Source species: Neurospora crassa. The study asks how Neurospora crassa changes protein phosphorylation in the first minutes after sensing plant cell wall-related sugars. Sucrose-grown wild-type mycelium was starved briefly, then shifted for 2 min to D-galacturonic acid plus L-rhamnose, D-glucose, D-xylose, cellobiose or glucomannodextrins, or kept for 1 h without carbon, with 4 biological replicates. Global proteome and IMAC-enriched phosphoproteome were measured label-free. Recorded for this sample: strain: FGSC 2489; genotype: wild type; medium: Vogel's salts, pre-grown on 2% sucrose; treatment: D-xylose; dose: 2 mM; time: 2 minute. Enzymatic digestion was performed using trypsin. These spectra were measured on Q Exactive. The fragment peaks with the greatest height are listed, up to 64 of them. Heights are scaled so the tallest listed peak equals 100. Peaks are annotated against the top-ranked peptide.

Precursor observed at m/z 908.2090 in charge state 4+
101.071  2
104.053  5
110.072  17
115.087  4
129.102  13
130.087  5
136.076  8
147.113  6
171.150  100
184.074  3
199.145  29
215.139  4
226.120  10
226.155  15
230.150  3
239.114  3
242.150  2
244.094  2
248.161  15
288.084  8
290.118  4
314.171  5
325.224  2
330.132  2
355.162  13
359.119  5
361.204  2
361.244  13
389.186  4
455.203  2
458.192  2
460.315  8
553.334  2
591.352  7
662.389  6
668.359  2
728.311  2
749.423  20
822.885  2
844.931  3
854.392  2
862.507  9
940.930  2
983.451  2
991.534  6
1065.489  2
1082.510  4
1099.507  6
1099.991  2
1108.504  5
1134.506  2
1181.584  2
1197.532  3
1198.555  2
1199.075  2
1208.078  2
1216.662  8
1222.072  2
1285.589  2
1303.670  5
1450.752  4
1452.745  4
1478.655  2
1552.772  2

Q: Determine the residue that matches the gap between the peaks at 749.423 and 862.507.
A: That is a gap of 113.084, so it matches leucine or isoleucine (L/I) (residue mass 113.084).

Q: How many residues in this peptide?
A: Residue count: 34.

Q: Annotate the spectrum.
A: 147.113 = y1 +K, 248.161 = y2 +T, 361.244 = y3 +L, 460.315 = y4 +V, 591.352 = y5 +M, 662.389 = y6 +A, 749.423 = y7 +S, 862.507 = y8 +I, 1216.662 = y11 +PQE, 1450.752 = y13 +FS, 844.931 = y15++ +HT, 199.145 = b2 +VV, 314.171 = b3 +D, 728.311 = b8, 1181.584 = b12, 129.102 = y1-H2O, 130.087 = y1-NH3, 230.150 = y2-H2O, 1199.075 = b23-NH3++, 171.150 = a2, 215.139 = int LT, 226.120 = int PQ, 226.155 = int PK, 239.114 = int HT, 244.094 = int DGA, 288.084 = int DDG, 290.118 = int SAM, 325.224 = int PKV, 330.132 = int VDD, 355.162 = int PQE, 359.119 = int DDGA, 389.186 = int SAMV, 553.334 = int PKVEV, 668.359 = int PKVEVD, 101.071 = imm. Q, 104.053 = imm. M, 110.072 = imm. H, 136.076 = imm. Y

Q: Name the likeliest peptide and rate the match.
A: VVDDGAGNPKVEVDYLNGVHTFSPQEISAMVLTK (prob. 98%)

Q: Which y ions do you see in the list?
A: y1, y2, y3, y4, y5, y6, y7, y8, y11, y13 and y15.

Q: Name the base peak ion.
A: m/z 171.150 is labelled a2, which refers to the first 2 residues (VV), charge 1+, minus CO.

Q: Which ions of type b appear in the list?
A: b2, b3, b8 and b12.